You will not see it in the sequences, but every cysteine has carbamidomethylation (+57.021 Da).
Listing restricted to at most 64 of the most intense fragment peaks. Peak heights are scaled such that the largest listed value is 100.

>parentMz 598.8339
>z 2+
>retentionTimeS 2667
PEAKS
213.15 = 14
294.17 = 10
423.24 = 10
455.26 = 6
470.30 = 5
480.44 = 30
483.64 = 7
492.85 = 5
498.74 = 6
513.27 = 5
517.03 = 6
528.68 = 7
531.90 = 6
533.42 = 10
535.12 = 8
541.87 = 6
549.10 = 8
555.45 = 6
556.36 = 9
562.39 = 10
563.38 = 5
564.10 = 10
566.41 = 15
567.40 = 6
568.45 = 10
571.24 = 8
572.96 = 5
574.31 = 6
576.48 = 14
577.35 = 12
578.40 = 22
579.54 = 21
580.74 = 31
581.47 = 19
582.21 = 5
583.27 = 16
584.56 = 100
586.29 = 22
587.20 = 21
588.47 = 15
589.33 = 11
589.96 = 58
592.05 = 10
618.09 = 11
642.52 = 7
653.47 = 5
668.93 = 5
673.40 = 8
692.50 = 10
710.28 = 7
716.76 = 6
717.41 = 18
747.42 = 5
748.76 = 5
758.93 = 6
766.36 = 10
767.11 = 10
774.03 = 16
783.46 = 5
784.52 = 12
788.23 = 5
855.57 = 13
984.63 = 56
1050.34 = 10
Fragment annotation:
- 213.15: b2
- 294.17: y2
- 423.24: y3
- 480.44: y4
- 492.85: y8++
- 562.39: y5-NH3
- 589.96: precursor-H2O++
- 692.50: y6
- 717.41: b6
- 855.57: y7
- 984.63: y8
Peptide matches:
- LVEYLVGEFK [0.99]
Modifications: none | Elemental formula: C58H89N11O16 | Monoisotopic mass: 1195.6489 Da | Precursor mass error: +3.6 ppm | Share of listed intensity explained: 28% | Taxon: Rhizobium johnstonii | Stretches of unproven order: L1-V2, L5-V6, F9-K10

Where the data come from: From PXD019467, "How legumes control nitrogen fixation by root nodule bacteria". This sample is of Rhizobium johnstonii 3841 origin. Recorded for this sample: strain: 3841; material: bacterial cells (nodule bacteroids mixed with free-living cells); mix: unlabelled pea nodule bacteroids vs 15N-labelled free-living cells (AMS with succinate). The protease used was trypsin. Recorded with CID fragmentation (instrument: LTQ Orbitrap). Expect fragment mass errors of up to 0.5 m/z.